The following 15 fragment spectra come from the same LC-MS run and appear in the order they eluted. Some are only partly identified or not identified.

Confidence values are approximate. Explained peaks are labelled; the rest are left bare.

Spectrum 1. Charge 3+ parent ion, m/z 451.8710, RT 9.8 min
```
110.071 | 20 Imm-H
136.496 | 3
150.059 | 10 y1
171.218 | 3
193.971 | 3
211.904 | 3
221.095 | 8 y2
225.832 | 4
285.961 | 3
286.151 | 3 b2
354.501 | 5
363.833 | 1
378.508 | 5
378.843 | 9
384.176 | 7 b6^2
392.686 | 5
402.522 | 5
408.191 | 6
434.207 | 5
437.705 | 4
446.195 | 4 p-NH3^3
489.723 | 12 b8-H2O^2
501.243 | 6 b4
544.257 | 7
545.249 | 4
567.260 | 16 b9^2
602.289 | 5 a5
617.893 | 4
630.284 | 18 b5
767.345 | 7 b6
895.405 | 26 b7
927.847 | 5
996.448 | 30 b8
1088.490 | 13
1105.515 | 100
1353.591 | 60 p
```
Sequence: RESQEHQTHAM
Conf.: 99%
Calculated monoisotopic mass: 1352.5891 Da

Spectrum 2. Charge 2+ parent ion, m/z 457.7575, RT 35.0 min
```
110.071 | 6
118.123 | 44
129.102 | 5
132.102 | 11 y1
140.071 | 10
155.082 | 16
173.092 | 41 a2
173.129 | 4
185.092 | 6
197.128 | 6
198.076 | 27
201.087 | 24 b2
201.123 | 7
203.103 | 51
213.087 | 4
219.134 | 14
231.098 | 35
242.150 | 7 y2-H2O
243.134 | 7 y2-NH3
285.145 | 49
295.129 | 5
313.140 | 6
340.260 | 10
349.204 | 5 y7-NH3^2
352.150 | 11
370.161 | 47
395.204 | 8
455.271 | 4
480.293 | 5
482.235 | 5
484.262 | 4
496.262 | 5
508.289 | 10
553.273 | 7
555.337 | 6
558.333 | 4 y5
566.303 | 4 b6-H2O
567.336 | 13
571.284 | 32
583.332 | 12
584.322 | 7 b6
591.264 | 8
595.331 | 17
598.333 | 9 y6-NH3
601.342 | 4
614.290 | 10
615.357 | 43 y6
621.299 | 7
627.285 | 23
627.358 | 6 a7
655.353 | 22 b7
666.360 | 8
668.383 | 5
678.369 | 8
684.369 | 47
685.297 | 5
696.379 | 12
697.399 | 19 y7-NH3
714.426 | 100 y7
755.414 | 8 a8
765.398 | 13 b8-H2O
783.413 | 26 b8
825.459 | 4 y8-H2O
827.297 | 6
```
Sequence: AEVGRAAQL
Conf.: 99%
Calculated monoisotopic mass: 913.4981 Da

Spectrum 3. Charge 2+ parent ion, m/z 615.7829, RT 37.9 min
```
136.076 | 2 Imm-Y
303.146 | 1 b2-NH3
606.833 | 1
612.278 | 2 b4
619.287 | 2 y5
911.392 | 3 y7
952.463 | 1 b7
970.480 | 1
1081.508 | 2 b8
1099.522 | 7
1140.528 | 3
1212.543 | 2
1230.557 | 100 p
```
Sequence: YRYEPSREM
Conf.: 90%
Calculated monoisotopic mass: 1229.5499 Da

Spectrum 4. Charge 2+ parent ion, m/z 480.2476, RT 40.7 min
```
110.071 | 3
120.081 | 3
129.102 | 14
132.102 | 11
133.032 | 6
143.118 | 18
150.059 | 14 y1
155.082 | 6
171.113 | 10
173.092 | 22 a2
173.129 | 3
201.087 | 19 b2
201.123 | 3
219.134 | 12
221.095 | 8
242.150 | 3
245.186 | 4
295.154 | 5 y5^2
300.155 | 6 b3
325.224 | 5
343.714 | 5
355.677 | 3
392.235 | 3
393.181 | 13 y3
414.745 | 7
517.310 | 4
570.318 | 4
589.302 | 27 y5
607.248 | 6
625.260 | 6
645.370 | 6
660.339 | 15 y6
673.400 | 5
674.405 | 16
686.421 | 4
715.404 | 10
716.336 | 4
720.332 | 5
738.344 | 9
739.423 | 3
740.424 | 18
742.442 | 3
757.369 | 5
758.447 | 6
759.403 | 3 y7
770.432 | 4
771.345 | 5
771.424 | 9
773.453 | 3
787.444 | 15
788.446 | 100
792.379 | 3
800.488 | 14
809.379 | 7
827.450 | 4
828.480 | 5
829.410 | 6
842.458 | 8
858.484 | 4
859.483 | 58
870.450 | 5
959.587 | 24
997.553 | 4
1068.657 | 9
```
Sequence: AEVAPVKDM
Conf.: 99%
Calculated monoisotopic mass: 958.4794 Da

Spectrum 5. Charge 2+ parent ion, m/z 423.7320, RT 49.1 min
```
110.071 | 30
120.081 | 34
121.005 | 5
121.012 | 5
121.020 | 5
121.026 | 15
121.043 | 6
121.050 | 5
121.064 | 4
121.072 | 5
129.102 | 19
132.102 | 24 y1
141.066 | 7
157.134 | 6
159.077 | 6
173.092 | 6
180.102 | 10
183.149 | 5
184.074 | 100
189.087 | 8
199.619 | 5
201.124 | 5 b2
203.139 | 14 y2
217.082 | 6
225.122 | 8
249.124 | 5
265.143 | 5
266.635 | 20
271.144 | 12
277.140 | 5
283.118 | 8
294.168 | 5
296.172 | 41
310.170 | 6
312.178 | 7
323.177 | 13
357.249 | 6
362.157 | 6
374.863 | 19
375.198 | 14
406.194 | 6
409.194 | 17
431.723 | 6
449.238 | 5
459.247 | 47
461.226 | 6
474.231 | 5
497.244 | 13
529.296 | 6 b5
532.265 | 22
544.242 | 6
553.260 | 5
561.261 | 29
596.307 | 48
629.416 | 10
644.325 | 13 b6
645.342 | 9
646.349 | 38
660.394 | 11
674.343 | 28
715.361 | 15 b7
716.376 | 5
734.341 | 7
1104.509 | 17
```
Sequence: LSAEKDAL
Conf.: 65%
Could also be: LSGKEEAI, probability 10%; anything else, probability 25%
Different peptides fit this precursor.

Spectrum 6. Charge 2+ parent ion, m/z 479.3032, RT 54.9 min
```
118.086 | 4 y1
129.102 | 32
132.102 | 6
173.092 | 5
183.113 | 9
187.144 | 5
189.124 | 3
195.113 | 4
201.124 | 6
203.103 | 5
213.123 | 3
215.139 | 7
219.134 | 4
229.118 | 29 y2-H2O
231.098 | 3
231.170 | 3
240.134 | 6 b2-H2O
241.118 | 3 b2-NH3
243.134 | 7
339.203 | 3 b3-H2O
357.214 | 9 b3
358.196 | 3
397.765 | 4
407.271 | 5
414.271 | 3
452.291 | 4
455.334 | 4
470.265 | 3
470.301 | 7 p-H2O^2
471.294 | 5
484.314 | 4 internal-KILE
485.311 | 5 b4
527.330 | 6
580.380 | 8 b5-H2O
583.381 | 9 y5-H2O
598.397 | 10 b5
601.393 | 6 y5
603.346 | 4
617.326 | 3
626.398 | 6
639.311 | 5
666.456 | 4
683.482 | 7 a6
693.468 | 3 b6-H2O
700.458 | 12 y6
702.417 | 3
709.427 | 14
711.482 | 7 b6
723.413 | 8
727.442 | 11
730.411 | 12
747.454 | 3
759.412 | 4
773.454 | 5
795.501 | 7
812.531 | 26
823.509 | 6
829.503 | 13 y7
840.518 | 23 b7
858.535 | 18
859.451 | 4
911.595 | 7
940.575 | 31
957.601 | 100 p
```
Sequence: KEVKILEV
Conf.: 90%
Could also be: KEVLLKDL, probability 5%
Different peptides fit this precursor.
Calculated monoisotopic mass: 956.5906 Da

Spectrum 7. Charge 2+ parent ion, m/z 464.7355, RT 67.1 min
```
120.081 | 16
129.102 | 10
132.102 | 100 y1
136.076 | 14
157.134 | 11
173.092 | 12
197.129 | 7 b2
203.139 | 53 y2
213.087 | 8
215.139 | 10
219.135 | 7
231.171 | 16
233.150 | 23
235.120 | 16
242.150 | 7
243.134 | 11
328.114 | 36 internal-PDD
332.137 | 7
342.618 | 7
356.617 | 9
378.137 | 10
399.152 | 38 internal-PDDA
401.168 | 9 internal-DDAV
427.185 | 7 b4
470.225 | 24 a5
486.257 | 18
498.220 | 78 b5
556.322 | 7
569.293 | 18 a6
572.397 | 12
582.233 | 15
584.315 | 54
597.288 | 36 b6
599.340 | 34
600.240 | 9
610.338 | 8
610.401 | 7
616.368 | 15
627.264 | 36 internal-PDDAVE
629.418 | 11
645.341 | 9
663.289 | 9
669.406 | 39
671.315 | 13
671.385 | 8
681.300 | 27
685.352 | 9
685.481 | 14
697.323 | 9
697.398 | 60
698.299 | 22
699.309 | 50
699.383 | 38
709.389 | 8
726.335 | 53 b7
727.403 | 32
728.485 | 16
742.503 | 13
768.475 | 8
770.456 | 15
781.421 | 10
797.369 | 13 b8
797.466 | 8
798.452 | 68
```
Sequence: VPDDAVEAL
Conf.: 99%
Calculated monoisotopic mass: 927.4549 Da

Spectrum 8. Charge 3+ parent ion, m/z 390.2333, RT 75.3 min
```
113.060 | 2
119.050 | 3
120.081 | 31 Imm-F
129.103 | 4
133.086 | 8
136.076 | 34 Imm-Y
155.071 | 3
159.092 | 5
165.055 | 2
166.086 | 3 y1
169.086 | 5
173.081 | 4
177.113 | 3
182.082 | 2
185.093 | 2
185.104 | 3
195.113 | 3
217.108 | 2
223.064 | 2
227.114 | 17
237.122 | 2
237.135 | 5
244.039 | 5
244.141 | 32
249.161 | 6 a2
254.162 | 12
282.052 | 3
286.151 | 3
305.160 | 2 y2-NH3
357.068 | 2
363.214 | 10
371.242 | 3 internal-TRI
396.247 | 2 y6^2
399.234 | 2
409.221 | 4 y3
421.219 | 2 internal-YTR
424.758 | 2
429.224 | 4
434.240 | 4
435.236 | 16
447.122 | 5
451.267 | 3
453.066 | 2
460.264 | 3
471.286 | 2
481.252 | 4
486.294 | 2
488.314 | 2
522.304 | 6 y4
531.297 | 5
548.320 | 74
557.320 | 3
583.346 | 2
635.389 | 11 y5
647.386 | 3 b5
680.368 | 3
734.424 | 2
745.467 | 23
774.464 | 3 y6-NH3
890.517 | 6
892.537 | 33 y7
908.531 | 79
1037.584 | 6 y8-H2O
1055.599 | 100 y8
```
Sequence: IYTRILSRF
Conf.: 99%
Calculated monoisotopic mass: 1167.6764 Da

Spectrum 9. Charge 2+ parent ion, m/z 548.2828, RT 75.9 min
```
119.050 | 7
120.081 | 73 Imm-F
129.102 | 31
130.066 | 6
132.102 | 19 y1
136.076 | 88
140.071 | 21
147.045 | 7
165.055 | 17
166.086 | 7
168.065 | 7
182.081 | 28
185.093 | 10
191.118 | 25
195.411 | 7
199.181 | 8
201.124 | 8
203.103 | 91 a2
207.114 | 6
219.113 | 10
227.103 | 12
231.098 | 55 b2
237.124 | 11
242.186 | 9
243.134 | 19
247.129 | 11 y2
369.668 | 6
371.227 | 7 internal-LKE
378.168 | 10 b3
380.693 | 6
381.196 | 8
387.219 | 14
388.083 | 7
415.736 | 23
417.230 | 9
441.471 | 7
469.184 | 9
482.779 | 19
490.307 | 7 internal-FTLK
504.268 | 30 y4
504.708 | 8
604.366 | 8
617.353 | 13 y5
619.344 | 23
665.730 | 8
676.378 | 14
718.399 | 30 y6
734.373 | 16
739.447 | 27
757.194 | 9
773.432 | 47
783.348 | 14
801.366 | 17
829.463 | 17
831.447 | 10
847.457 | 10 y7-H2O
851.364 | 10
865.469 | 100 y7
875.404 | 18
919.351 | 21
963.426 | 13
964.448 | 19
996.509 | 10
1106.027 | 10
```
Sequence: TEFTLKEDL
Conf.: 99%
Calculated monoisotopic mass: 1094.5496 Da

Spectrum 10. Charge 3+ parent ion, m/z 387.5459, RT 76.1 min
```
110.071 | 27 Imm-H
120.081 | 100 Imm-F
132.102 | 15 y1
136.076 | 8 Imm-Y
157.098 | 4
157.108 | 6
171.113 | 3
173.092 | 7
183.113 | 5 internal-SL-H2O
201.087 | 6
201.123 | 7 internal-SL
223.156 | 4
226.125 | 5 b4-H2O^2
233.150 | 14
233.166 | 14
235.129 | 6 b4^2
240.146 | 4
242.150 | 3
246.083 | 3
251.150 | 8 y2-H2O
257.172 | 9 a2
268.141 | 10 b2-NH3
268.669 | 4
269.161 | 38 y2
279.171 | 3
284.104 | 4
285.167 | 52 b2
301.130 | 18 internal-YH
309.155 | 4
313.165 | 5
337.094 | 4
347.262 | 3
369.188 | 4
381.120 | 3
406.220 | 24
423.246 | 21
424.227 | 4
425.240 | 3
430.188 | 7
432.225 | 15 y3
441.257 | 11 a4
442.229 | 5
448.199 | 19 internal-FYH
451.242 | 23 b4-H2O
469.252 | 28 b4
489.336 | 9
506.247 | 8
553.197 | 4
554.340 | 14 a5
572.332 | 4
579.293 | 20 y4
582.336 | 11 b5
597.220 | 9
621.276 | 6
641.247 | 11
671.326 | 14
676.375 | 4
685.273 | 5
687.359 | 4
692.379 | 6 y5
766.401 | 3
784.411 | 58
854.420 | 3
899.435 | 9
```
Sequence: RQPSLFYHL
Conf.: 99%
Calculated monoisotopic mass: 1159.6138 Da
Another precursor seems to contribute: FLDPDRHFL, 3+, precursor 387.20. Ions: y2 279.17, y4 572.33, y5 687.36, y6 784.41, y7 899.44

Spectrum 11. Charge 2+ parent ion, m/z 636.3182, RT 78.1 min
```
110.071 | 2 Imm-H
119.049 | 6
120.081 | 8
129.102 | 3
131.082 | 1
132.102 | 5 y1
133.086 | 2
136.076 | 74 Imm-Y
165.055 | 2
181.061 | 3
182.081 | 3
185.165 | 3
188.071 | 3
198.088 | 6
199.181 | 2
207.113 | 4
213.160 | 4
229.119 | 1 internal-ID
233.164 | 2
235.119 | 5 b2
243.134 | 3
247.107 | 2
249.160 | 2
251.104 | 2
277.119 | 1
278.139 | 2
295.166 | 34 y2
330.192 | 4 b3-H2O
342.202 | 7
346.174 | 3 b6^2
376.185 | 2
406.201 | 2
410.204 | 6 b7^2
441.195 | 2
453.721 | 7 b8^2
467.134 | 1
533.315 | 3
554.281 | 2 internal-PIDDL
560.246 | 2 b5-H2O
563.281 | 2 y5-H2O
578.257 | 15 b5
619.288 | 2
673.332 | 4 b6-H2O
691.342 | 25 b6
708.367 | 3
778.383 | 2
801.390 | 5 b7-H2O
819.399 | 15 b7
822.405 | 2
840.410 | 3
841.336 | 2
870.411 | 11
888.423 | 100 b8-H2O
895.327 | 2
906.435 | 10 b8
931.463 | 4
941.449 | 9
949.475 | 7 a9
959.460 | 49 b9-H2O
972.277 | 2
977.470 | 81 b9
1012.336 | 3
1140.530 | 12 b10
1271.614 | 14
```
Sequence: HPIDDLQSAYL
Conf.: 99%
Calculated monoisotopic mass: 1270.6194 Da

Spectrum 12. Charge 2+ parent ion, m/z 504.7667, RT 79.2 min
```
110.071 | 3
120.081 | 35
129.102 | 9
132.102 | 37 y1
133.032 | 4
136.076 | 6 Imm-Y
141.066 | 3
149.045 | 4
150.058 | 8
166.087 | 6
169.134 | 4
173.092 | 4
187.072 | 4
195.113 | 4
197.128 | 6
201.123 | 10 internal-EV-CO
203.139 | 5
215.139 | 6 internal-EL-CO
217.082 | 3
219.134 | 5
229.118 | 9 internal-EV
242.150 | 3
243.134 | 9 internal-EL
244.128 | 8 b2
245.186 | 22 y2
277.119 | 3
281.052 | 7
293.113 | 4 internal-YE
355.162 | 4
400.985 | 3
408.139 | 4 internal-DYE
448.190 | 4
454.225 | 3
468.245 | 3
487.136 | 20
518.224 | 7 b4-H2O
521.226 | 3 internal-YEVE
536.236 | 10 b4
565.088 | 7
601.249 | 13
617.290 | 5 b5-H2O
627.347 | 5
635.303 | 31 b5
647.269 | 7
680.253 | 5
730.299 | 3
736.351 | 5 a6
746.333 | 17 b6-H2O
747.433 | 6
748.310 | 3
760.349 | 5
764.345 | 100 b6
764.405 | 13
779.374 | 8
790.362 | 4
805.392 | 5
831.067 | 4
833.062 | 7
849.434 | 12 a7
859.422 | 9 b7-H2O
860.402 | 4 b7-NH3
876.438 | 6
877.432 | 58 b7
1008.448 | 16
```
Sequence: KDYEVELL
Conf.: 98%
Calculated monoisotopic mass: 1007.5175 Da

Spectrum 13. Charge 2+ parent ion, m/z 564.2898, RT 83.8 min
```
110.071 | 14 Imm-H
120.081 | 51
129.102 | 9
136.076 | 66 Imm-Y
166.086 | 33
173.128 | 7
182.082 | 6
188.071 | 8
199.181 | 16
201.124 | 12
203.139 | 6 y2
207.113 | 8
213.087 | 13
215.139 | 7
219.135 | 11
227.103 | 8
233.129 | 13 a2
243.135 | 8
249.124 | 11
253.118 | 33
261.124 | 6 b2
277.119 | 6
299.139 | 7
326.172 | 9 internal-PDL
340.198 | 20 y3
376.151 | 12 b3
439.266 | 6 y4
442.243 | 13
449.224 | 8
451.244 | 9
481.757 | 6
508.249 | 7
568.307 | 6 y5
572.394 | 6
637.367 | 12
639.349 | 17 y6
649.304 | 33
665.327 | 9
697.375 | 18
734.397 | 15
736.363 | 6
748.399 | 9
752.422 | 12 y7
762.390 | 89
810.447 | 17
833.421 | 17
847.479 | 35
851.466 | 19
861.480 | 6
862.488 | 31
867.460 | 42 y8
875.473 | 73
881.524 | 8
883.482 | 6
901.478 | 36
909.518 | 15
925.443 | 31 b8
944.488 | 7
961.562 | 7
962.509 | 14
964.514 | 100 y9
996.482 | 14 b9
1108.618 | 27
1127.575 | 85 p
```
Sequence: YPDLAEVHAL
Conf.: 99%
Calculated monoisotopic mass: 1126.5659 Da

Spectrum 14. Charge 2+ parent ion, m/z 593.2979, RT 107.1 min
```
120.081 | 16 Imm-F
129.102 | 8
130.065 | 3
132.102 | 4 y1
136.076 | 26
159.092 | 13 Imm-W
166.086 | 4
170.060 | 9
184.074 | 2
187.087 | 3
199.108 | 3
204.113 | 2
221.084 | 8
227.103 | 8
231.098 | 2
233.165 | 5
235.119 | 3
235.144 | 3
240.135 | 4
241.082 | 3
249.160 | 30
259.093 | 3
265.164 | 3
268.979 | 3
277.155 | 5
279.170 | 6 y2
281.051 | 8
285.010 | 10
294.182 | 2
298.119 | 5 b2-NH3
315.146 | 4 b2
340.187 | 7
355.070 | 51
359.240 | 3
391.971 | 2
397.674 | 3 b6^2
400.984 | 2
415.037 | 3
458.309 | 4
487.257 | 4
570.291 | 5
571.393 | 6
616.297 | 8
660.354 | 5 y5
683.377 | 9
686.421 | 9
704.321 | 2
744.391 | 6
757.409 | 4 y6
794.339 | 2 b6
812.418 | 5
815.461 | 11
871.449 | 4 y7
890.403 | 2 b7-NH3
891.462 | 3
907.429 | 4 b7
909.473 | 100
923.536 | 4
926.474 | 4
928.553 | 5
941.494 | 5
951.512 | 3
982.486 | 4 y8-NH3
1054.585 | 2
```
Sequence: WQNPHMLFL
Conf.: 90%
Calculated monoisotopic mass: 1184.5801 Da
Another precursor seems to contribute: LYPEIFEKF, 2+, precursor 593.31. Ions: y1 166.09, b2 277.16, y2 294.18, y4 570.29, y5 683.38, y6 812.42, y7 909.47

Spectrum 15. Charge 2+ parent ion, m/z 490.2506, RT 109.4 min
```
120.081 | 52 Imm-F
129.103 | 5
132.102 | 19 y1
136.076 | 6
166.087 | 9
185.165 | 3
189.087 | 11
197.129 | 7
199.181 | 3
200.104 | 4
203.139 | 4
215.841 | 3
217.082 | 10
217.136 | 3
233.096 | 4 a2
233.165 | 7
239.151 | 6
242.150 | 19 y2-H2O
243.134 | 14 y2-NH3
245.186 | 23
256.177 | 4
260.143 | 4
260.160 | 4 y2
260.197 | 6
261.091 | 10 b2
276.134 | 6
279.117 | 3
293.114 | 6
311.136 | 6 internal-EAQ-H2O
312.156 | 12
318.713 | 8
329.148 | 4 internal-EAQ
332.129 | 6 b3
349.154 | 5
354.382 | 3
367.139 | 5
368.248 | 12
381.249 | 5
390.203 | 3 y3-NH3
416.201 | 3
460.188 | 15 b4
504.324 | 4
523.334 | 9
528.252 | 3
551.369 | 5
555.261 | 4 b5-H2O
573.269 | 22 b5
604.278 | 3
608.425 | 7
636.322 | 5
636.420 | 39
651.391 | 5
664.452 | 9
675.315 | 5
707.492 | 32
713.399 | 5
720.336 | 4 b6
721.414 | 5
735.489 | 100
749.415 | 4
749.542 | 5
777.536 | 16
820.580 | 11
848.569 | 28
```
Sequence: MEAQLFQL
Conf.: 99%
Calculated monoisotopic mass: 978.4845 Da

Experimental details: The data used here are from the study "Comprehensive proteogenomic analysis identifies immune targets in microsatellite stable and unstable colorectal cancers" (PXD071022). Organism(s): Homo sapiens. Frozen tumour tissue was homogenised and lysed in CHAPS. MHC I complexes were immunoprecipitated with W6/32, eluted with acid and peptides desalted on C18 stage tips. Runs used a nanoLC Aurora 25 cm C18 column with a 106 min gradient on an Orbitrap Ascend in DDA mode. The peptides were measured without protease digestion. Instrument = Orbitrap Ascend.